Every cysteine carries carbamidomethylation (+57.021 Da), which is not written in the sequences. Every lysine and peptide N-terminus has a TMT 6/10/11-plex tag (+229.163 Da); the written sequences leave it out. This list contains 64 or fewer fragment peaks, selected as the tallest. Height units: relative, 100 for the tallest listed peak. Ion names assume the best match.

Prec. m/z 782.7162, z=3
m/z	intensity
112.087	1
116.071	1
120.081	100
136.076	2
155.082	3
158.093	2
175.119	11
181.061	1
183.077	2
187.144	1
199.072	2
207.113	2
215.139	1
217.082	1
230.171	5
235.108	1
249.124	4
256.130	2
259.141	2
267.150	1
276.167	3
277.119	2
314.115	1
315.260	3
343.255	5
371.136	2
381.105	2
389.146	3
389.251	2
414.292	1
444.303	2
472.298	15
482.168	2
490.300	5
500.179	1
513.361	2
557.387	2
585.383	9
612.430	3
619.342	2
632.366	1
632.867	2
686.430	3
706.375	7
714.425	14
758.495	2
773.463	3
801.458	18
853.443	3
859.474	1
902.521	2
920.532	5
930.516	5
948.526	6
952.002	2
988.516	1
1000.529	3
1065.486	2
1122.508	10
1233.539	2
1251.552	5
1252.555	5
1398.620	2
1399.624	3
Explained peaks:
* 112.087 = R-NH3 immonium
* 120.081 = F immonium
* 158.093 = y(1)-NH3+
* 175.119 = y(1)+
* 187.144 = int TL-CO
* 199.072 = int ES-H2O
* 207.113 = int SF-CO
* 215.139 = int TL
* 217.082 = int ES
* 230.171 = cleaved tag
* 235.108 = int SF
* 249.124 = int FE-CO
* 259.141 = y(2)-NH3+
* 276.167 = y(2)+
* 277.119 = int FE
* 315.260 = a(1)+
* 343.255 = b(1)+
* 389.251 = y(3)+
* 444.303 = a(2)+
* 472.298 = b(2)+
* 490.300 = y(4)+
* 557.387 = a(3)+
* 585.383 = b(3)+
* 619.342 = y(5)+
* 686.430 = a(4)+
* 706.375 = y(6)+
* 714.425 = b(4)+
* 773.463 = a(5)+
* 801.458 = b(5)+
* 853.443 = y(7)+
* 920.532 = a(6)+
* 930.516 = b(6)-H2O+
* 948.526 = b(6)+
* 1065.486 = y(9)+
* 1122.508 = y(10)+
* 1233.539 = y(11)-H2O+
* 1251.552 = y(11)+
* 1252.555 = y(11)+ M+1
* 1398.620 = y(12)+
* 1399.624 = y(12)+ M+1
Top hit: IEIESFFEGD[Dehydrated]DFSETLTR - 45% / IEIESFFEGDD[Dehydrated]FSETLTR - 45%
From protein: Endoplasmic reticulum chaperone BiP (Hsc70-3, P29844) | Protein positions: 307-324 | Taxon: Drosophila melanogaster

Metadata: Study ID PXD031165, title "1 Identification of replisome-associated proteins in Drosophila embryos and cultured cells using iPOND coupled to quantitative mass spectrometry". The sample material stems from Drosophila melanogaster. Recorded for this sample: extract: iPOND streptavidin pull-down of EdU-labelled nascent chromatin; multiplexed conditions: EdU pulse and thymidine chase replicates. The digest was prepared with trypsin. Ion dissociation was performed by HCD.